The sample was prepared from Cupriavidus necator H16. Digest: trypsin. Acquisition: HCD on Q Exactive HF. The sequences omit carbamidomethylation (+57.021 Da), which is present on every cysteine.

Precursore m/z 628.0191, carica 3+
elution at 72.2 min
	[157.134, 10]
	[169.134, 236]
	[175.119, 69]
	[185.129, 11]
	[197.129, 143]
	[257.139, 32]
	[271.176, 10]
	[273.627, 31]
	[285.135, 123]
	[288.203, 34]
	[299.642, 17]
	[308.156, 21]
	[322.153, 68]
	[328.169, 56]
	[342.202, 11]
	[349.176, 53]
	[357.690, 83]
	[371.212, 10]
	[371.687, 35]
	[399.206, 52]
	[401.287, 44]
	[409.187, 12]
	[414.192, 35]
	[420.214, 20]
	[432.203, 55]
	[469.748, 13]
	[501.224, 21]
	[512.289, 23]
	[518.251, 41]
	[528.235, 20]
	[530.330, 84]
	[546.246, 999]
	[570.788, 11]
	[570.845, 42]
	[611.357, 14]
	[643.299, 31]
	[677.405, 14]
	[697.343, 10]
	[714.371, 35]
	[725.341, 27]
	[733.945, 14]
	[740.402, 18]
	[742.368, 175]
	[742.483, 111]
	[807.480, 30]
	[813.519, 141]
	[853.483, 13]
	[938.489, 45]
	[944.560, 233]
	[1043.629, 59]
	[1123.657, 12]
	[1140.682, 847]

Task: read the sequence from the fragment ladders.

The precursor ion at m/z 628.0191 carries charge 3+, so its neutral mass is 1881.035 Da.

Stepping through the y ions from the C-terminus, beginning from water plus a proton (19.018):
y1 175.119: +156.101 = R
y2 288.203: +113.084 = L/I
y3 401.287: +113.084 = L/I
y4 530.330: +129.043 = E
y6 742.483: +212.153 = perhaps L/I + V (order unknown)
y7 813.519: +71.036 = A
y8 944.560: +131.041 = M
y9 1043.629: +99.069 = V
y10 1140.682: +97.053 = P
Gap between the last y ion and the whole peptide (MH+): 741.36 = an unassigned stretch

b ladder, read from the N-terminal end, beginning with a proton (1.007):
b2 285.135: +284.128 = perhaps F + H (order unknown)
b3 432.203: +147.068 = F
b4 546.246: +114.043 = N
b5 643.299: +97.053 = P
b6 742.368: +99.069 = V
b8 938.489: +196.121 = perhaps P + V (order unknown)

Sequence with mass gaps: (284.128 Da)FNPVPVMA(212.153 Da)ELLR. Leu and Ile weigh the same, so both are written L.

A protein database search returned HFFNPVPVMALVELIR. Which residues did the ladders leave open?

Gap 284.128 -> HF (284.127)
Gap 212.153 -> LV (212.152)
Calculated mass 1881.033 Da; observed 1881.035 Da.

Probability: 99%
Assigned peaks:
175.12 → y1
288.20 → y2
401.29 → y3
530.33 → y4
742.48 → y6
813.52 → y7
944.56 → y8
1043.63 → y9
1140.68 → y10
570.85 → y10^2+
285.14 → b2
432.20 → b3
546.25 → b4
273.63 → b4^2+
643.30 → b5
322.15 → b5^2+
742.37 → b6
371.69 → b6^2+
420.21 → b7^2+
938.49 → b8
469.75 → b8^2+
570.79 → b10^2+
271.18 → y2-NH3
1123.66 → y10-NH3
414.19 → b3-H2O
528.24 → b4-H2O
725.34 → b6-NH3
257.14 → a2
518.25 → a4
714.37 → a6
157.13 → int(AL-CO)
169.13 → int(PV-CO)
185.13 → int(AL)
197.13 → int(PV)
328.17 → int(PVM)
342.20 → int(LVE)
399.21 → int(PVMA)
409.19 → int(FFN)
512.29 → int(PVMAL)
611.36 → int(PVMALV)